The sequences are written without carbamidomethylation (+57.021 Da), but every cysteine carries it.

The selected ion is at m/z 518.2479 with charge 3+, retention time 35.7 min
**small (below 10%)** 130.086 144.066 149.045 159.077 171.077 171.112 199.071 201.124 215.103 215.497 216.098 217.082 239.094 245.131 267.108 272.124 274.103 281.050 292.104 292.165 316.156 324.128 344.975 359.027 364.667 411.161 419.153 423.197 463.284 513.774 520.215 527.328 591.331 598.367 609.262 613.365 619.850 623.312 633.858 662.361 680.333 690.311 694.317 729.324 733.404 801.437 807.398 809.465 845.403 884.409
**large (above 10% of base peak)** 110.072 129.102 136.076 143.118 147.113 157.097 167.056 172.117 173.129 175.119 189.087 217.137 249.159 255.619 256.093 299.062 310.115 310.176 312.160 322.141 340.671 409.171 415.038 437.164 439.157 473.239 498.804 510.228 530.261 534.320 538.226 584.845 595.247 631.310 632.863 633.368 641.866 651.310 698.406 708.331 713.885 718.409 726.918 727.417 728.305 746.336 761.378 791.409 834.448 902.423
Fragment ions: 147.113 is y1; 310.176 is y2; 473.239 is y3; 530.261 is y4; 631.310 is y5; 316.156 is y5(2+); 746.336 is y6; 845.403 is y7; 902.423 is y8; 310.115 is b3; 439.157 is b4; 538.226 is b5; 651.310 is b6; 708.331 is b7; 807.398 is b8; 129.102 is y1-H2O; 130.086 is y1-NH3; 292.165 is y2-H2O; 364.667 is y6-H2O(2+); 884.409 is y8-H2O; 292.104 is b3-H2O; 520.215 is b5-H2O; 411.161 is a4; 510.228 is a5; 623.312 is a6; 680.333 is a7; 143.118 is int. IG-CO; 157.097 is int. GV; 159.077 is int. TG; 171.112 is int. IG; 189.087 is int. DT-CO; 199.071 is int. DT-H2O; 215.103 is int. VD; 217.082 is int. DT; 256.093 is int. DTG-H2O; 267.108 is int. HE; 272.124 is int. GVD; 274.103 is int. DTG; 322.141 is int. TGY; 324.128 is int. GHE; 423.197 is int. GHEV; 437.164 is int. DTGY; 110.072 is H immonium; 136.076 is Y immonium
Proposed peptide: DGHEVIGVDTGYYK
Estimated probability: 0.99
PTMs: none
Theoretical neutral mass: 1551.7205 Da
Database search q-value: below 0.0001
Protein match: Epimerase/dehydratase (FRAAL6256, Q0RCE6)
Position in protein: 21-34
Species: Frankia alni
Neutral mass: 1551.722 Da

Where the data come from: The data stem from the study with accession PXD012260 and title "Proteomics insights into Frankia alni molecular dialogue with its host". Taxonomy: Frankia alni ACN14a. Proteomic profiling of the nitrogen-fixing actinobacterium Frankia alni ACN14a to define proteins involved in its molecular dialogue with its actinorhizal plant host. Sample details: strain: ACN14a. Digestion of the proteins employed trypsin. For these measurements the instrument was Q Exactive.